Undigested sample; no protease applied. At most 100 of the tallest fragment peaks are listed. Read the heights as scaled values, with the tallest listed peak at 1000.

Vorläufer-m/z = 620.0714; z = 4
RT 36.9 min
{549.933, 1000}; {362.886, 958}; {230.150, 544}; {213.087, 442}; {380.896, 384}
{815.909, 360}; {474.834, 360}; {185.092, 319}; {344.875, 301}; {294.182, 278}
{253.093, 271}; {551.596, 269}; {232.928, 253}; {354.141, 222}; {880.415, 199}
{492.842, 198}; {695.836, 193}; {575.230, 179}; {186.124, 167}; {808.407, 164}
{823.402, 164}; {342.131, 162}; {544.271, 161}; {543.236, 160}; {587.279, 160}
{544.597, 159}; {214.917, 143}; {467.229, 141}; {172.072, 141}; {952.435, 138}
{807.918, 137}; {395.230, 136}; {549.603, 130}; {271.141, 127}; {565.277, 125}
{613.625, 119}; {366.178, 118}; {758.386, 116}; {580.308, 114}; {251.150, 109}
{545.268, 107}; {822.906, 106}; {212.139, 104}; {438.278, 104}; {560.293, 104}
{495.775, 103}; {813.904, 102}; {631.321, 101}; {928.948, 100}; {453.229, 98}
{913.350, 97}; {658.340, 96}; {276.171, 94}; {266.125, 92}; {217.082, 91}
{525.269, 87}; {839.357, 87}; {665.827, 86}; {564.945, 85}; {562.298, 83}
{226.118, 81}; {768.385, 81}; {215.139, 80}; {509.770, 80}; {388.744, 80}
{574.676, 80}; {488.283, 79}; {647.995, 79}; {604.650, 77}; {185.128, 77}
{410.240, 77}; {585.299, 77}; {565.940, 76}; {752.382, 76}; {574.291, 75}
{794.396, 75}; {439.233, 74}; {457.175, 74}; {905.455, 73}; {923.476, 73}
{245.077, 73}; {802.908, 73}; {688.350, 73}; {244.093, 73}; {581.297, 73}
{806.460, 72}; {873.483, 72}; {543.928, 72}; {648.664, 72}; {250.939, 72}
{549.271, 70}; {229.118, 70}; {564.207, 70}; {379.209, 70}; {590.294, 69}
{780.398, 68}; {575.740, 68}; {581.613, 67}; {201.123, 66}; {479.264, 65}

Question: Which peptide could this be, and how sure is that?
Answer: PDEGKLQHLENELTHDIITKF
ID confidence: firm, 99%

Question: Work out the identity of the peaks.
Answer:
185.092: a2
213.087: b2
276.171: y2-H2O
294.182: y2
342.131: b3
395.230: y3
453.229: b8++
479.264: y8-NH3++
509.770: b9++
574.291: b10++
581.297: b15+++
631.321: b11++
695.836: b12++
752.382: b13++
768.385: b7
794.396: b14-NH3++
802.908: b14++
873.483: y7
905.455: b8
928.948: b16++